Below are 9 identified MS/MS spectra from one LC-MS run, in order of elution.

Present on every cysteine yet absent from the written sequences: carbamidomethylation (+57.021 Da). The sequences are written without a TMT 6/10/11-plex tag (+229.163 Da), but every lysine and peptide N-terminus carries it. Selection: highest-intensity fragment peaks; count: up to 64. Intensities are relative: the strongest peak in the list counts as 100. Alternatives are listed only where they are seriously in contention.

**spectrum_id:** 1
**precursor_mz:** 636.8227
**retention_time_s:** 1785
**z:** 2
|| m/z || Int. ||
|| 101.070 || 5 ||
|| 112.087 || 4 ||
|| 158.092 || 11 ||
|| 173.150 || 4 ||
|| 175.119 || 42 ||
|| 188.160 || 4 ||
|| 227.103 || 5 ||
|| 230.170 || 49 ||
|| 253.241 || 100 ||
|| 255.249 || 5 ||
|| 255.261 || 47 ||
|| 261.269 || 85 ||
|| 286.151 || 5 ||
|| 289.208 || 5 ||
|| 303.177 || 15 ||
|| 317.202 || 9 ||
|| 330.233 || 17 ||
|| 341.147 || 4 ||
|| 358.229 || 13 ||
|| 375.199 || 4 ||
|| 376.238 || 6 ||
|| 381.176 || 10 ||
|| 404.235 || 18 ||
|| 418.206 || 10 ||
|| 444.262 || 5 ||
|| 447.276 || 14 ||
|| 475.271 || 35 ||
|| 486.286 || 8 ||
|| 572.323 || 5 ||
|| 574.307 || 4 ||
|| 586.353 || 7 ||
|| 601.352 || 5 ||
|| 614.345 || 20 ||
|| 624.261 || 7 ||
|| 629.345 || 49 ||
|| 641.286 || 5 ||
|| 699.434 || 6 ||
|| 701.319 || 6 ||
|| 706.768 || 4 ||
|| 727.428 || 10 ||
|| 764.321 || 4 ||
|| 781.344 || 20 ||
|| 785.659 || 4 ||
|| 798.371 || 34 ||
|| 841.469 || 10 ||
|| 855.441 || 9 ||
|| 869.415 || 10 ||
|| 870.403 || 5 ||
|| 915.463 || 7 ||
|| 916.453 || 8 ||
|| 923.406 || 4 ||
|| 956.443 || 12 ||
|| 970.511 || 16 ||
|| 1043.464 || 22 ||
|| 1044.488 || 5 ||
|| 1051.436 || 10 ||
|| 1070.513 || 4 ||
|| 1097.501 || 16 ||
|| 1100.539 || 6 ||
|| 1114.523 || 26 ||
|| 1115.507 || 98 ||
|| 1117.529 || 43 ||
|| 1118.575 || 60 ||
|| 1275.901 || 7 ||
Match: SSAPGPENER [0.99]
Calculated monoisotopic mass: 1271.6309 Da | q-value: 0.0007 | Source protein: Uncharacterized protein (MGAL_10B005756, A0A8B6H8R6) | Protein's organism: Mytilus galloprovincialis | Measured neutral mass: 1271.631 Da
Peak labels: 112.09 (Imm-R-NH3), 158.09 (y_1-NH3+), 175.12 (y_1+), 230.17 (tag ion), 286.15 (y_2-H2O+), 289.21 (a_1+), 317.20 (b_1+), 341.15 (PEN internal), 376.24 (a_2+), 381.18 (PGPE internal), 404.24 (b_2+), 418.21 (y_3+), 447.28 (a_3+), 475.27 (b_3+), 572.32 (b_4+), 601.35 (a_5+), 624.26 (PGPENE internal), 629.35 (b_5+), 701.32 (y_6+), 781.34 (y_7-NH3+), 798.37 (y_7+), 855.44 (b_7+), 869.42 (y_8+), 956.44 (y_9+)

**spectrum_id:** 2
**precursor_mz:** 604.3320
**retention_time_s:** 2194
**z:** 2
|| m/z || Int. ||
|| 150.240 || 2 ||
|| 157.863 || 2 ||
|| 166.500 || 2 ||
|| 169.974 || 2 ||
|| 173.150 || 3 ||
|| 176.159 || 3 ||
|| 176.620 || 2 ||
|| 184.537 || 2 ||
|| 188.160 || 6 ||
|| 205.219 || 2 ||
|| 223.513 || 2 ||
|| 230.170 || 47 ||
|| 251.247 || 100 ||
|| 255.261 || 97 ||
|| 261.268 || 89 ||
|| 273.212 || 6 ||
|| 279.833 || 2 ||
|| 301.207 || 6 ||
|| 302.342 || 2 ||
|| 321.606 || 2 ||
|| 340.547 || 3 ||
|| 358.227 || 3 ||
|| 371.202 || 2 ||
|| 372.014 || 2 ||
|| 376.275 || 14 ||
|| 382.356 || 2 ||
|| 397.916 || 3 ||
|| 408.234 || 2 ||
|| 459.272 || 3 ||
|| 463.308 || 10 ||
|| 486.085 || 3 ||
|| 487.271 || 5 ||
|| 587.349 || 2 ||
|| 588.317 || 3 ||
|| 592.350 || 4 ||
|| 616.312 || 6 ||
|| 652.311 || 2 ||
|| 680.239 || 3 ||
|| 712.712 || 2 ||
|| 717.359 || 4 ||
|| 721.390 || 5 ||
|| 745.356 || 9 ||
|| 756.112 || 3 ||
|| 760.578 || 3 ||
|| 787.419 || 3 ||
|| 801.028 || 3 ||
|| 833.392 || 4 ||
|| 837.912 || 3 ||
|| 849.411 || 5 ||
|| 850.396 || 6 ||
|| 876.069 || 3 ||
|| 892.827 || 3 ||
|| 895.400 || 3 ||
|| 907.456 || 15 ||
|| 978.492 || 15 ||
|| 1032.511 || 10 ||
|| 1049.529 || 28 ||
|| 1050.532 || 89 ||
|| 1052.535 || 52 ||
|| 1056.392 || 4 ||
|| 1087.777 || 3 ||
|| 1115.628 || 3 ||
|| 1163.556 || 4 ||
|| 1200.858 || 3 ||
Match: AGEEESK [0.90]
Calculated monoisotopic mass: 1206.6498 Da | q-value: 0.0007 | Source protein: Cortactin (MGAL_10B060792, A0A8B6BP95) | Protein's organism: Mytilus galloprovincialis | Measured neutral mass: 1206.649 Da
Peak labels: 230.17 (tag ion), 273.21 (a_1+), 301.21 (b_1+), 358.23 (b_2+), 376.28 (y_1+), 459.27 (a_3+), 463.31 (y_2+), 487.27 (b_3+), 588.32 (a_4+), 592.35 (y_3+), 616.31 (b_4+), 717.36 (a_5+), 721.39 (y_4+), 745.36 (b_5+), 907.46 (y_6+)

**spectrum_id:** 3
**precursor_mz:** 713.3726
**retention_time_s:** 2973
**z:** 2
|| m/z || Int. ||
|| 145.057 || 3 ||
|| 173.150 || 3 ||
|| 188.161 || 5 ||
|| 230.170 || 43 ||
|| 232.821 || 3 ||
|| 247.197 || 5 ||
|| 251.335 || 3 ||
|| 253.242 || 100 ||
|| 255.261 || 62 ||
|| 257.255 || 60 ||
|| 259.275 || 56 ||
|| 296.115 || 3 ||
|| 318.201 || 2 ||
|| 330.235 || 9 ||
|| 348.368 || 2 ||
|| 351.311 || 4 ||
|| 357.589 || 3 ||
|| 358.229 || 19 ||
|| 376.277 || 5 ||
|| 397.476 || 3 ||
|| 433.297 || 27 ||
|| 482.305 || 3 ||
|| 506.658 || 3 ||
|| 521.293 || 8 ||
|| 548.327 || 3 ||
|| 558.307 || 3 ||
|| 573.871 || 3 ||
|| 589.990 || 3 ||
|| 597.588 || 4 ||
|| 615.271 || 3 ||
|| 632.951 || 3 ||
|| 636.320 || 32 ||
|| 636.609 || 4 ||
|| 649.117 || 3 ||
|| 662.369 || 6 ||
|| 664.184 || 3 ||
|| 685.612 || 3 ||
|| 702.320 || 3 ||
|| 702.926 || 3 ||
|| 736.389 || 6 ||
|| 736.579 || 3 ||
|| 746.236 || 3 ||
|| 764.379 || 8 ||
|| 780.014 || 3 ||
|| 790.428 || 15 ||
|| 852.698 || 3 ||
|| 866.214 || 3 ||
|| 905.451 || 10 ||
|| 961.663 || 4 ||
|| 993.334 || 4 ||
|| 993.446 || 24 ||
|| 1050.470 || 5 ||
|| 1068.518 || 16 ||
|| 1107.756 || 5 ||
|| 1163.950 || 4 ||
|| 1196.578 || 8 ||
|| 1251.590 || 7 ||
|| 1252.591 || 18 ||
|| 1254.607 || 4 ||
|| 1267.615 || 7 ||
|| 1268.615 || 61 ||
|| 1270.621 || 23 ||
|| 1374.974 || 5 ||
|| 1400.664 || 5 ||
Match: QYDQNDGK [0.99]
Calculated monoisotopic mass: 1424.7302 Da | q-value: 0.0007 | Measured neutral mass: 1424.731 Da
Peak labels: 230.17 (tag ion), 330.24 (a_1+), 358.23 (b_1+), 376.28 (y_1+), 433.30 (y_2+), 521.29 (b_2+), 548.33 (y_3+), 636.32 (b_3+), 662.37 (y_4+), 736.39 (a_4+), 764.38 (b_4+), 790.43 (y_5+), 905.45 (y_6+), 993.45 (b_6+), 1050.47 (b_7+), 1068.52 (y_7+)

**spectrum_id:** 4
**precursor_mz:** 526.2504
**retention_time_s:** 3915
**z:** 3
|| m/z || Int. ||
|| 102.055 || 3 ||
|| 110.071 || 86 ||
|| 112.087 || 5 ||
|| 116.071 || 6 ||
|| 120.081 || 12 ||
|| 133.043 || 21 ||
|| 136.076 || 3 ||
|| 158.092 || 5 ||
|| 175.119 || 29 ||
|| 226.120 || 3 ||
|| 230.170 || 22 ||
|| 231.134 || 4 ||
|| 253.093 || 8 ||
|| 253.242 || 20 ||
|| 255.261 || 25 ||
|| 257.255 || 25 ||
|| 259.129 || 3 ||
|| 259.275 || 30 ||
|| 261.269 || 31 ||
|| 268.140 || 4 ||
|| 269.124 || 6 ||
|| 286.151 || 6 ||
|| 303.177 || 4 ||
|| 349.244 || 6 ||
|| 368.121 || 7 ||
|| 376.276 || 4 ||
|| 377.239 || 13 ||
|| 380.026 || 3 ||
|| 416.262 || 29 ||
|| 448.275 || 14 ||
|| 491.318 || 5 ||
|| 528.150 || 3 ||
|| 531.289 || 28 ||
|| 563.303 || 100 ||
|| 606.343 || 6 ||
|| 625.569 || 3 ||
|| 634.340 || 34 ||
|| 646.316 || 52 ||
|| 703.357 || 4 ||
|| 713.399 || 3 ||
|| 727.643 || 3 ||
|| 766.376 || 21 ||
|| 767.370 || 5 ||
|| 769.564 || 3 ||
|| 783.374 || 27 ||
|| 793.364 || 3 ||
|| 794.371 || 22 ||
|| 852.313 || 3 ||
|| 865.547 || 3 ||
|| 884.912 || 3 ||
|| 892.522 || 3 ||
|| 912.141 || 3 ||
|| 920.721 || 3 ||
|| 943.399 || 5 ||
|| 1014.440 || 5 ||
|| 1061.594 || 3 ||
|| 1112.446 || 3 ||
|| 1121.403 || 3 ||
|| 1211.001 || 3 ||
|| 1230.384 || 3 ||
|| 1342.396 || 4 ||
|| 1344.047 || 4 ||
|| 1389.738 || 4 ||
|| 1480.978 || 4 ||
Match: FADACHDDIQR [0.99]
Calculated monoisotopic mass: 1575.7303 Da | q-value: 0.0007 | Source protein: Golgi apparatus protein 1 (MGAL_10B091160, A0A8B6HJY5) | Protein's organism: Mytilus galloprovincialis | Measured neutral mass: 1575.729 Da
Peak labels: 110.07 (Imm-H), 112.09 (Imm-R-NH3), 120.08 (Imm-F), 133.04 (Imm-C(cam)), 158.09 (y_1-NH3+), 175.12 (y_1+), 230.17 (tag ion), 253.09 (HD internal), 286.15 (y_2-NH3+), 303.18 (y_2+), 349.24 (a_1+), 368.12 (HDD internal), 377.24 (b_1+), 416.26 (y_3+), 448.28 (b_2+), 528.15 (CHDD internal), 531.29 (y_4+), 563.30 (b_3+), 606.34 (a_4+), 634.34 (b_4+), 646.32 (y_5+), 766.38 (a_5+), 783.37 (y_6+), 794.37 (b_5+), 943.40 (y_7+), 1014.44 (y_8+), 1112.45 (y_9-NH3+)

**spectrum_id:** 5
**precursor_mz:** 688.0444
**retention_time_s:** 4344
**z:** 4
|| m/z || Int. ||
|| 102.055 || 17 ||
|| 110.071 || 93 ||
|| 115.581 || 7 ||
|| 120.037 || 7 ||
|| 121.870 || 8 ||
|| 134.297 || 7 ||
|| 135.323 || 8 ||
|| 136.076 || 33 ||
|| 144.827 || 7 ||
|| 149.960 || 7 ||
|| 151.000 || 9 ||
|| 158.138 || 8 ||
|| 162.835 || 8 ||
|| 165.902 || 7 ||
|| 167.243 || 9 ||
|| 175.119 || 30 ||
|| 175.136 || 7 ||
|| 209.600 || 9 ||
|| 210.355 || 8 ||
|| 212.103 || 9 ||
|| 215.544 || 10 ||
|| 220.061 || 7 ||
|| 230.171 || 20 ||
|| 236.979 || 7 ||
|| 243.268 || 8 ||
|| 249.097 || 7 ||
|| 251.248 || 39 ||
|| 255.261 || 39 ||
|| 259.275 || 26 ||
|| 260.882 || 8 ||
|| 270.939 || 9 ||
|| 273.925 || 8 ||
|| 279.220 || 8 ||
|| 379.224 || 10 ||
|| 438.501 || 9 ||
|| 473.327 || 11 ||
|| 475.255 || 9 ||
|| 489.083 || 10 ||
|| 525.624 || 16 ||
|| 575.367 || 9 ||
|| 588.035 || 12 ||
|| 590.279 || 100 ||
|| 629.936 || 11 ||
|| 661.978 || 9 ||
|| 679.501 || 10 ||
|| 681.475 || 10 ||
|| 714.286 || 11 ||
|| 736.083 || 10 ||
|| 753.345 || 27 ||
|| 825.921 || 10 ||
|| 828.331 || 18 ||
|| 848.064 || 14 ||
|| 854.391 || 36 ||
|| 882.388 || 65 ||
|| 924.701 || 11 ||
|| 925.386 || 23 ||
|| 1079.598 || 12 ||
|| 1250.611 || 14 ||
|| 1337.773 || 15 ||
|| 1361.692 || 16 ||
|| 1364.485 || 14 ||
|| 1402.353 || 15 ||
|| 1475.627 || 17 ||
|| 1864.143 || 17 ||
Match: NMDYEHQDQDRYPNCTYDR [0.90]
Calculated monoisotopic mass: 2748.1496 Da | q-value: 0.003 | Source protein: Uncharacterized protein (MGAL_10B022556, A0A8B6GDC8) | Protein's organism: Mytilus galloprovincialis | Measured neutral mass: 2748.148 Da
Peak labels: 102.06 (Imm-E), 110.07 (Imm-H), 136.08 (Imm-Y), 175.12 (y_1+), 230.17 (tag ion), 475.26 (b_2+), 590.28 (b_3+), 714.29 (y_5+), 753.35 (b_4+), 828.33 (y_6+), 854.39 (a_5+), 882.39 (b_5+), 925.39 (y_7+)

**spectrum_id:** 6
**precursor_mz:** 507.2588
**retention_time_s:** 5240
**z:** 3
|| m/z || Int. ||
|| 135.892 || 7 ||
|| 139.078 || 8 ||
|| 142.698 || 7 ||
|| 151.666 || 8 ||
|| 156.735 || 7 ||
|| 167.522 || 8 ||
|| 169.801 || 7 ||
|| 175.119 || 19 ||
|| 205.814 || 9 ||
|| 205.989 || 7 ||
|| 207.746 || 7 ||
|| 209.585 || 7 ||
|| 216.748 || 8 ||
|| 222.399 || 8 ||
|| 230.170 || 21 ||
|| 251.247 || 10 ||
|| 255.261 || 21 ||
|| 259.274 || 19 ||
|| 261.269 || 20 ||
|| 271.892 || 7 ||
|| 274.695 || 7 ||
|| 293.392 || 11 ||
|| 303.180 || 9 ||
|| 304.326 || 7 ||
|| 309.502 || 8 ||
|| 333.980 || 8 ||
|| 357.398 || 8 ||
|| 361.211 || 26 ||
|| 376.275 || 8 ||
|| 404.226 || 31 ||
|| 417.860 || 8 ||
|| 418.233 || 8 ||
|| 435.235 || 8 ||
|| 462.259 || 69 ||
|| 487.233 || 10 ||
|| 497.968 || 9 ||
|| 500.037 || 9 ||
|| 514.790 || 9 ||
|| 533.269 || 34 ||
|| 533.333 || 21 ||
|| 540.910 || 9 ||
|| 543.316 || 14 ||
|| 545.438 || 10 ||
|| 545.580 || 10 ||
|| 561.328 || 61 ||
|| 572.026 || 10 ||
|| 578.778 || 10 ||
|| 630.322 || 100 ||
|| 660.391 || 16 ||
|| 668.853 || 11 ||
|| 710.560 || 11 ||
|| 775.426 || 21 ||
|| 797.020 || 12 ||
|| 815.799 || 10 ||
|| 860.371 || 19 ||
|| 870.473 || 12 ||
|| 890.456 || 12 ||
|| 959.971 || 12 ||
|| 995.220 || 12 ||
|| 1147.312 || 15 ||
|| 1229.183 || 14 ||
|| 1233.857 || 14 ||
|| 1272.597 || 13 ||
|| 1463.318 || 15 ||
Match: MTVVDDPETQR [0.99]
Calculated monoisotopic mass: 1518.7551 Da | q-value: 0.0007 | Source protein: Nebulin (MGAL_10B004626, A0A8B6GWS1) | Protein's organism: Mytilus galloprovincialis | Measured neutral mass: 1518.755 Da
Peak labels: 175.12 (y_1+), 230.17 (tag ion), 303.18 (y_2+), 361.21 (b_1+), 404.23 (y_3+), 462.26 (b_2+), 533.27 (y_4+), 533.33 (a_3+), 543.32 (b_3-H2O+), 561.33 (b_3+), 630.32 (y_5+), 660.39 (b_4+), 775.43 (b_5+), 860.37 (y_7+), 890.46 (b_6+)

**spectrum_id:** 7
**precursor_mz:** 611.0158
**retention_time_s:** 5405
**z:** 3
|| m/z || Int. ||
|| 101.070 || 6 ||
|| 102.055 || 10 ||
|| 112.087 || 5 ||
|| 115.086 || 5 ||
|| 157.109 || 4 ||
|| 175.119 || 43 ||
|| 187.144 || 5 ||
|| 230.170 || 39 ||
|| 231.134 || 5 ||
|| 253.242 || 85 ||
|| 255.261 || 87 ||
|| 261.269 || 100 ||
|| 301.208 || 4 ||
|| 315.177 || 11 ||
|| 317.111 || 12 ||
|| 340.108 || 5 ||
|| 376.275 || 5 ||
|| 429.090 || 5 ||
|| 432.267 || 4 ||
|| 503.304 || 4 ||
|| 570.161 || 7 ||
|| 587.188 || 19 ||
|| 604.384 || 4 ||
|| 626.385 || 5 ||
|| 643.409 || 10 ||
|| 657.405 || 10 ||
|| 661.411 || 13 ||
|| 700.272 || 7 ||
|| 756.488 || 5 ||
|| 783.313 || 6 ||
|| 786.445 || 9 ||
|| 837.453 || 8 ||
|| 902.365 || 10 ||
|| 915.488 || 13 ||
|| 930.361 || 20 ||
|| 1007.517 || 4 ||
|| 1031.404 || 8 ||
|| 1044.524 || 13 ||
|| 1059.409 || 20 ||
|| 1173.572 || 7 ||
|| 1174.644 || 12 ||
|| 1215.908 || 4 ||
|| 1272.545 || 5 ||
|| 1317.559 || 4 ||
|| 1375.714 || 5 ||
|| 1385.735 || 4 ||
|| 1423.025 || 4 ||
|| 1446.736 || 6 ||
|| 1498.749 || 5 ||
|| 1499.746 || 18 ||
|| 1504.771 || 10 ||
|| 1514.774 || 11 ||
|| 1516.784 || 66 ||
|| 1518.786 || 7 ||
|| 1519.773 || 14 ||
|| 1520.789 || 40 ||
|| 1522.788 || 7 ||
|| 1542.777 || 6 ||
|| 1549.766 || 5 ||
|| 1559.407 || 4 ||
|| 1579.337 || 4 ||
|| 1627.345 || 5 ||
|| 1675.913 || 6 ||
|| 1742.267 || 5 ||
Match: AKEEEELQQLR [0.90]
Calculated monoisotopic mass: 1830.0253 Da | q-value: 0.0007 | Source protein: Troponin T, fast skeletal muscle (MGAL_10B040486, A0A8B6H8S1) | Protein's organism: Mytilus galloprovincialis | Measured neutral mass: 1830.026 Da
Peak labels: 101.07 (Imm-Q), 102.06 (Imm-E), 112.09 (Imm-R-NH3), 157.11 (y_1-H2O+), 175.12 (y_1+), 230.17 (tag ion), 301.21 (b_1+), 657.41 (y_5+), 786.45 (y_6+), 915.49 (y_7+), 1044.52 (y_8+), 1173.57 (y_9+), 1174.64 (b_6+)

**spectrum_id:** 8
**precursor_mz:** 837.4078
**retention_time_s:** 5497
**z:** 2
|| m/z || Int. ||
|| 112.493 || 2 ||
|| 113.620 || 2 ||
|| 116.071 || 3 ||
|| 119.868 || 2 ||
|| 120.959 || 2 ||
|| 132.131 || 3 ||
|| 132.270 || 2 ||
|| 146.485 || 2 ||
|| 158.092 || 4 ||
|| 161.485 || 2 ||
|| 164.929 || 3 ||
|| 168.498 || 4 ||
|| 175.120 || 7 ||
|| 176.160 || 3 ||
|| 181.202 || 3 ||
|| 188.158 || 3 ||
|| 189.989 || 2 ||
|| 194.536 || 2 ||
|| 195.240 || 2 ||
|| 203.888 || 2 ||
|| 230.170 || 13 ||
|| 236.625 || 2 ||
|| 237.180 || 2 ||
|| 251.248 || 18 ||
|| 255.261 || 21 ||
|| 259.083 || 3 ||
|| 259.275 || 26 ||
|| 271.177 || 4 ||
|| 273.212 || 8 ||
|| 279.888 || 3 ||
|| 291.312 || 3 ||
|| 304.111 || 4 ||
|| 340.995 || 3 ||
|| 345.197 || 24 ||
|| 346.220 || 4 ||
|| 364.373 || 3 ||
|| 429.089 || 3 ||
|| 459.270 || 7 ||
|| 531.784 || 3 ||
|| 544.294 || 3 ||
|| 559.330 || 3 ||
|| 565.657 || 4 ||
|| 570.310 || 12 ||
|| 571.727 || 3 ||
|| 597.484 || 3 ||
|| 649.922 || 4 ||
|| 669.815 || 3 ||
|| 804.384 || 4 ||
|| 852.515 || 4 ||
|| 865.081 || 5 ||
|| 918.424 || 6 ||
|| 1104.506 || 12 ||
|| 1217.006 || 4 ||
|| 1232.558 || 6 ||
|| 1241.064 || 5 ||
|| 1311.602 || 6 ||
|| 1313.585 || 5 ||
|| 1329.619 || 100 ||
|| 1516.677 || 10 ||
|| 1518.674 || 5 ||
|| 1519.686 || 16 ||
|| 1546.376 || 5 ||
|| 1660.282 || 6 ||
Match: DPQWNSEEGNLR [0.99]
Calculated monoisotopic mass: 1672.8008 Da | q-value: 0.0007 | Source protein: Echinoderm microtubule-associated protein-like 1/2 (MGAL_10B062815, A0A8B6GX62) | Protein's organism: Mytilus galloprovincialis | Measured neutral mass: 1672.801 Da
Peak labels: 158.09 (y_1-NH3+), 175.12 (y_1+), 230.17 (tag ion), 271.18 (y_2-NH3+), 345.20 (b_1+), 459.27 (y_4+), 570.31 (b_3+), 804.38 (y_7+), 918.42 (y_8+), 1104.51 (y_9+), 1232.56 (y_10+), 1311.60 (y_11-H2O+), 1329.62 (y_11+)

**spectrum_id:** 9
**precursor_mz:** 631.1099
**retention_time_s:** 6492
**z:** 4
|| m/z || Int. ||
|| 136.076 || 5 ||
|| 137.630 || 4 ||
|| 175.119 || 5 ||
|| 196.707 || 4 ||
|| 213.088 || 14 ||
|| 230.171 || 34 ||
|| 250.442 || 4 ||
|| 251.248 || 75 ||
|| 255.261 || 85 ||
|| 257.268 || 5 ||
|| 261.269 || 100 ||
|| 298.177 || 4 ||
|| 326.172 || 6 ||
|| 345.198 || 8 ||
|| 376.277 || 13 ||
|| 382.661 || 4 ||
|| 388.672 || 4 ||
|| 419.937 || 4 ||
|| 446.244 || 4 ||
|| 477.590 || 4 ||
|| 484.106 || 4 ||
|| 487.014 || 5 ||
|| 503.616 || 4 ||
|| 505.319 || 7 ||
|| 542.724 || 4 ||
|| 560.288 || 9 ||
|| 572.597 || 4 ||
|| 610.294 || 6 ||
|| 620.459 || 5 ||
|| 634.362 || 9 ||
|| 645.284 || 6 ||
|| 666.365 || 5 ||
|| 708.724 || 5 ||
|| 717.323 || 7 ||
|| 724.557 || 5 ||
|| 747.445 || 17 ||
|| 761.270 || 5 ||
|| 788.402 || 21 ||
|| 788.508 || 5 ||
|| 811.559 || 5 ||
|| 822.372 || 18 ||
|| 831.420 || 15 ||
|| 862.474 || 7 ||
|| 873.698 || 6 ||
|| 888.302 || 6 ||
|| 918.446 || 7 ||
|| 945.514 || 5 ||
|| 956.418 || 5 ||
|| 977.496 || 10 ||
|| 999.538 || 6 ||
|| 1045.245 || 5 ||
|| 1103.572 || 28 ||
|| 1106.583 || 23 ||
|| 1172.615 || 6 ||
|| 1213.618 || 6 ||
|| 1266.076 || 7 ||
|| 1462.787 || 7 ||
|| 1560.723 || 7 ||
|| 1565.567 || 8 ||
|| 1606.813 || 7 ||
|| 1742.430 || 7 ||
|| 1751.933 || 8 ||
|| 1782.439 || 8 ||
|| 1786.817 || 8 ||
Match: DENEKLKDDLEEK [0.90]
Calculated monoisotopic mass: 2520.4094 Da | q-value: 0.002 | Source protein: Tropomyosin (MGAL_10B038529, A0A8B6F9E9) | Protein's organism: Mytilus galloprovincialis | Measured neutral mass: 2520.410 Da
Peak labels: 230.17 (tag ion), 345.20 (b_1+), 376.28 (y_1+), 446.24 (a_2+), 505.32 (y_2+), 560.29 (a_3+), 634.36 (y_3+), 717.32 (b_4+), 747.45 (y_4+), 862.47 (y_5+), 977.50 (y_6+)

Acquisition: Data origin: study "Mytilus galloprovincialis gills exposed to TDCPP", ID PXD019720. The sample was obtained from Mytilus galloprovincialis. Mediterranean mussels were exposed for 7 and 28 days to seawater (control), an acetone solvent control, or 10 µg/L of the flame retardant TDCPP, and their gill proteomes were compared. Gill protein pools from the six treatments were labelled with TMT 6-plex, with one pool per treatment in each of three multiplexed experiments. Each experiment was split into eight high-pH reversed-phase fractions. Sample conditions: run type: fraction series; material: gills; mixed conditions: control, solvent control (acetone) and TDCPP 10 µg/L at 7 and 28 days; extract: high pH reversed-phase peptide fraction; fraction: fraction 1. Digestion was done with trypsin. Spectrometer: LTQ Orbitrap Elite.